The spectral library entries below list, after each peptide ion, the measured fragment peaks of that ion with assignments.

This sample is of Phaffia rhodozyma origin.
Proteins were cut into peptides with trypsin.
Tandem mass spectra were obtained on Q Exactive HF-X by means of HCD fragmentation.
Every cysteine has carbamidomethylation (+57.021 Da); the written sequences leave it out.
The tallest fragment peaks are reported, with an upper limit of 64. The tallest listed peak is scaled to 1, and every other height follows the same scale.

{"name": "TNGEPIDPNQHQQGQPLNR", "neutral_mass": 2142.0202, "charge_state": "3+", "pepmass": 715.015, "mz": [708.858, 871.440, 216.098, 499.298, 273.119, 766.372, 703.614, 700.346, 326.171, 357.140, 553.321, 703.867, 183.149, 175.119, 684.380, 581.295, 402.162, 385.133, 1054.519, 862.930, 940.499, 1077.549, 255.109, 812.439, 374.167, 635.294, 384.150, 1416.708, 837.471, 172.072, 643.806, 652.388, 918.417, 964.469, 339.130, 539.281, 129.066, 171.076, 1243.578, 211.144, 199.072, 256.092, 758.356, 181.061, 198.087, 710.874, 301.115, 822.913, 359.240, 710.621, 136.076, 289.161, 1286.597, 187.071, 802.382, 615.825, 110.072, 186.087, 246.156, 930.445, 340.161, 1603.483, 757.857, 904.970], "i": [1.00, 0.68, 0.36, 0.29, 0.28, 0.22, 0.18, 0.18, 0.18, 0.15, 0.15, 0.14, 0.13, 0.13, 0.12, 0.11, 0.11, 0.11, 0.10, 0.10, 0.10, 0.09, 0.09, 0.09, 0.09, 0.09, 0.09, 0.08, 0.08, 0.08, 0.07, 0.07, 0.07, 0.07, 0.06, 0.06, 0.06, 0.06, 0.05, 0.05, 0.05, 0.05, 0.05, 0.05, 0.05, 0.05, 0.04, 0.04, 0.04, 0.04, 0.04, 0.04, 0.04, 0.04, 0.04, 0.04, 0.04, 0.04, 0.04, 0.04, 0.04, 0.04, 0.04, 0.04], "ann": ["y12++", "y15++", "b2", "y4", "b3", "y13++", "", "y12-NH3++", "internal PID", "", "", "", "internal PI-CO", "y1", "y6", "", "b4", "b4-NH3", "", "y15-NH3++", "y8", "y9", "b3-H2O", "y7", "a4", "", "b4-H2O", "y12", "", "internal NG", "", "", "", "y17++", "", "y9++", "", "", "", "internal PI", "b2-NH3", "b3-NH3", "y13-NH3++ isotope", "", "b2-H2O", "", "internal NGE", "y14++", "", "", "", "y2", "", "internal GE", "", "", "immonium H", "internal QG", "", "", "internal PNQ", "", "y13-NH3++", ""]}
Est. probability: 99%